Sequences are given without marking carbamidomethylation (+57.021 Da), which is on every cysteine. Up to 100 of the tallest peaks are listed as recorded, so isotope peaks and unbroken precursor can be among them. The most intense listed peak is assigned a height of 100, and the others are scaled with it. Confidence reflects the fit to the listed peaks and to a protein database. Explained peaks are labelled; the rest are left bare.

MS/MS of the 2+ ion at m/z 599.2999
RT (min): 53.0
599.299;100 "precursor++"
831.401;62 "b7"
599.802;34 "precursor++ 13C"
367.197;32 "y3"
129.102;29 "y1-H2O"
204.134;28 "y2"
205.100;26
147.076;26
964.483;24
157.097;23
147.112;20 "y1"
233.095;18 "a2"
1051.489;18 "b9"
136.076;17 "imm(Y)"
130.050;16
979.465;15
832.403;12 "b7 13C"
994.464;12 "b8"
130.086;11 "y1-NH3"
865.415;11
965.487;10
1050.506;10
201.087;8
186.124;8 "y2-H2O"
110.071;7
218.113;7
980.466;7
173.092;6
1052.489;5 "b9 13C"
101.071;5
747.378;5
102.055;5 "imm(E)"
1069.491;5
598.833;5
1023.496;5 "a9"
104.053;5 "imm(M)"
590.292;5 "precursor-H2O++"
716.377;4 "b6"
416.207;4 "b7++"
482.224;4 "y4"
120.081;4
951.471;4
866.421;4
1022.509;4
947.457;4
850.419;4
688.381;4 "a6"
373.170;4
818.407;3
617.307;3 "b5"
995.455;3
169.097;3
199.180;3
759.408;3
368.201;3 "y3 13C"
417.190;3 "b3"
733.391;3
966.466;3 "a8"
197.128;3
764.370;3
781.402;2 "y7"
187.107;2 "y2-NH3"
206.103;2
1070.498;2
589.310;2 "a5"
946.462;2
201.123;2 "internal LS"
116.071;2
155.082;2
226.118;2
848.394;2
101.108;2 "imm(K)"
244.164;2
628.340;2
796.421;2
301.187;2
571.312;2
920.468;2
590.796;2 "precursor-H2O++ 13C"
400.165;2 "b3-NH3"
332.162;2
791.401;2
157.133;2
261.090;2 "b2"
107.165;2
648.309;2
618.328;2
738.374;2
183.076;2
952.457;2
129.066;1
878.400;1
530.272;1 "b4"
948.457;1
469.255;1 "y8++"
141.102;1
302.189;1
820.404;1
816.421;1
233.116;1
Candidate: MERLSVDYGK
Conf.: 99%
Mods: none
Formula: C51H84N14O17S
Calculated monoisotopic mass: 1196.5860 Da
Precursor error: -0.6 ppm
Bonds covered: 8 of 9
Peptide ends: one end was not made by the enzyme

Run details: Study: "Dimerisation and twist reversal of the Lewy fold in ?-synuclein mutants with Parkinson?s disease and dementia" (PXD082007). The sample analysed here came from Homo sapiens. Sample details: material: brain; extract: sarkosyl-insoluble fraction; method: label-free LC-MS/MS, Q Exactive Plus. Digest: trypsin. Dissociation method: HCD.